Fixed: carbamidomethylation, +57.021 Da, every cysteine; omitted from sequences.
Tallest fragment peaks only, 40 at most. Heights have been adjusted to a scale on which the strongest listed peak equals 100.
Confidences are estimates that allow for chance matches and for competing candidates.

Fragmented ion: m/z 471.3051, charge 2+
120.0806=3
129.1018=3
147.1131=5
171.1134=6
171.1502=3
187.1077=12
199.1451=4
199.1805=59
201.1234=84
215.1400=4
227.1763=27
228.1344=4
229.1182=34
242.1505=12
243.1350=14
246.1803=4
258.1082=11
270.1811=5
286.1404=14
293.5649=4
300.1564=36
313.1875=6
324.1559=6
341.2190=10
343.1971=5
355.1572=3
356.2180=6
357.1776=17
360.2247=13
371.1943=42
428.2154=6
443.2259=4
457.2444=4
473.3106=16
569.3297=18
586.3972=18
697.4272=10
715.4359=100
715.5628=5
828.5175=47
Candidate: ILEILNVK
How sure: 99%
Modified residues: none | Calculated monoisotopic mass: 940.5957 Da | Matched intensity: 50% | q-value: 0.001 | Source protein: Monocarboxylate transporter 1-like (LOC113501940, A0A7E5WF86) | Organism: Trichoplusia ni | Observed mass: 940.596 Da
Explained peaks:
120.0806=3 = ?
129.1018=3 = y(1)-H2O
147.1131=5 = y(1)
171.1134=6 = ?
171.1502=3 = ?
187.1077=12 = ?
199.1451=4 = ?
199.1805=59 = a(2)
201.1234=84 = ?
215.1400=4 = int(LE-CO)
227.1763=27 = b(2)
228.1344=4 = int(LN)
229.1182=34 = ?
242.1505=12 = ?
243.1350=14 = int(LE)
246.1803=4 = y(2)
258.1082=11 = ?
270.1811=5 = ?
286.1404=14 = ?
293.5649=4 = ?
300.1564=36 = ?
313.1875=6 = ?
324.1559=6 = ?
341.2190=10 = int(ILN)
343.1971=5 = y(3)-NH3
355.1572=3 = ?
356.2180=6 = b(3)
357.1776=17 = ?
360.2247=13 = y(3)
371.1943=42 = ?
428.2154=6 = ?
443.2259=4 = ?
457.2444=4 = ?
473.3106=16 = y(4)
569.3297=18 = ?
586.3972=18 = y(5)
697.4272=10 = y(6)-H2O
715.4359=100 = y(6)
715.5628=5 = ?
828.5175=47 = y(7)

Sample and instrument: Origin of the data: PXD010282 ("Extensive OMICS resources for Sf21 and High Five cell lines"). Species listed for the study: Spodoptera frugiperda and Trichoplusia ni. The sample: strain: High Five; material: cells; extract: tryptic peptides, high pH reversed-phase prefractionated; method: MaxQuant Andromeda peak list, HCD FTMS. The peptides result from digestion with trypsin. The software merged each recognised isotope cluster into one peak at charge 1.